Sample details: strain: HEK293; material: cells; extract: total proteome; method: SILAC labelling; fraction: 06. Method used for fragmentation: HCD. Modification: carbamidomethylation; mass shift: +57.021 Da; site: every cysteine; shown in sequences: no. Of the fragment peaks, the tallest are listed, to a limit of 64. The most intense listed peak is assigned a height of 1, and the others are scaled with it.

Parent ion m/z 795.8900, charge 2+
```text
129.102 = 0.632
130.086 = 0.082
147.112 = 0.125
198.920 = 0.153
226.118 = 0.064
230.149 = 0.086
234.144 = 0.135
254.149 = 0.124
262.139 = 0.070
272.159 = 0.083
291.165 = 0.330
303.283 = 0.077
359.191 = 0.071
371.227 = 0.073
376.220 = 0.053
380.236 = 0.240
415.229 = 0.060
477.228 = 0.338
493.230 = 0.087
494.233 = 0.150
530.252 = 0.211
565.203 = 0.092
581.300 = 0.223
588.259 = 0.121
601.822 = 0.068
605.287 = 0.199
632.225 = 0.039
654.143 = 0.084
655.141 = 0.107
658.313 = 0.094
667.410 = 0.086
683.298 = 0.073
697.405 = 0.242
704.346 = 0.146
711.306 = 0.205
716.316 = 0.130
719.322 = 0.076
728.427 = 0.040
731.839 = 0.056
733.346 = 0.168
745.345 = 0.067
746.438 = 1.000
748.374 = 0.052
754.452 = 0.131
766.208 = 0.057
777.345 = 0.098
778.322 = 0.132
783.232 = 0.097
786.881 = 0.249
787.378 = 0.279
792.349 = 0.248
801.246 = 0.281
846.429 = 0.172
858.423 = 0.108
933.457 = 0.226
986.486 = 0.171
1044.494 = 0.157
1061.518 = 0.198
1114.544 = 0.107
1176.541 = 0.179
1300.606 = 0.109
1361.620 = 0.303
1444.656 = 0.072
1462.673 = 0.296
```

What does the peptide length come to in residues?
The peptide is 16 residues long.

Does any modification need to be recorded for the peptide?
None.

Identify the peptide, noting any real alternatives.
KTGGADQSLQQGEGSK 99%

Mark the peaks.
147.112 y1 | 234.144 y2 | 291.165 y3 | 477.228 y5 | 605.287 y6 | 733.346 y7 | 846.429 y8 | 933.457 y9 | 1061.518 y10 | 1176.541 y11 | 1361.620 y14 | 1462.673 y15 | 731.839 y15++ | 230.149 b2 | 415.229 b5 | 530.252 b6 | 658.313 b7 | 745.345 b8 | 858.423 b9 | 986.486 b10 | 1114.544 b11 | 1300.606 b13 | 1444.656 b15 | 129.102 y1-H2O | 130.086 y1-NH3 | 588.259 y6-NH3 | 716.316 y7-NH3 | 1044.494 y10-NH3 | 786.881 prec-H2O++ | 787.378 prec-NH3++

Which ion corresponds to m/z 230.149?
Assignment for m/z 230.149: b2, i.e. the first 2 residues (KT), charge 1+.

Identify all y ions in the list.
y1, y2, y3, y5, y6, y7, y8, y9, y10, y11, y14 and y15.

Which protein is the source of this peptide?
Signal recognition particle 19 kDa protein (SRP19, P09132), residues 121 to 136.

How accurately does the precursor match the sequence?
A theoretical m/z of 795.8895 puts the error at +0.6 ppm.